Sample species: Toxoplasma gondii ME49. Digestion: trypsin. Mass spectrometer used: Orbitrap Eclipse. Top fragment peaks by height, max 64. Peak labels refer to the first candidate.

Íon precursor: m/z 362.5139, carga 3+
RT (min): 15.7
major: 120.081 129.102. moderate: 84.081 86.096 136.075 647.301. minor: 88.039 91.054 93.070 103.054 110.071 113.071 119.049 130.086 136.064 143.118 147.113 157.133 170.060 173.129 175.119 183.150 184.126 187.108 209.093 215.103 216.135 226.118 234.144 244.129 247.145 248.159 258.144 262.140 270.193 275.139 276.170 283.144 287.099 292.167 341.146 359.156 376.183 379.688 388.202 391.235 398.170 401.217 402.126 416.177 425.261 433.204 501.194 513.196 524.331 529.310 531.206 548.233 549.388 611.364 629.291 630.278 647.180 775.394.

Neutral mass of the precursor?
Evaluating 3 × (m/z − 1.00728) gives 1084.520 Da.

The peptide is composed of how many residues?
Length: 9 residues.

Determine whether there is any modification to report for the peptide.
No, none to report.

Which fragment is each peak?
y1 +K 147.113 | y2 +D 262.140 | y3 +N 376.183 | y4 +G 433.204 | y5 +D 548.233 | y6 +V 647.301 | y7 +K 775.394 | y7(2+) 388.202 | y1-18 129.102 | y1-17 130.086 | y2-18 244.129 | y3-17 359.156 | y4-17 416.177 | y5-17 531.206 | y6-18 629.291 | y6-17 630.278 | y7-17(2+) 379.688 | a2 283.144 | internal VD-28 187.108 | internal VD 215.103 | internal DGN 287.099 | internal YK 292.167 | internal YKV 391.235 | internal DGND 402.126 | immonium K-17 84.081 | immonium D 88.039 | immonium F 120.081 | immonium Y 136.075

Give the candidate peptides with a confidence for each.
FYKVDGNDK 99%

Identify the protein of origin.
Ribosomal-ubiquitin protein RPS27A (RPS27A, A0A125YIT7), residues 105 to 113.

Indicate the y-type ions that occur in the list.
y1, y2, y3, y4, y5, y6 and y7.

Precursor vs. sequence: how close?
Error in ppm: +0.9 (calculated m/z 362.5136).

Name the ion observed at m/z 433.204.
m/z: 433.204 | Ion: y4 | Description: the last 4 residues (GNDK), charge 1+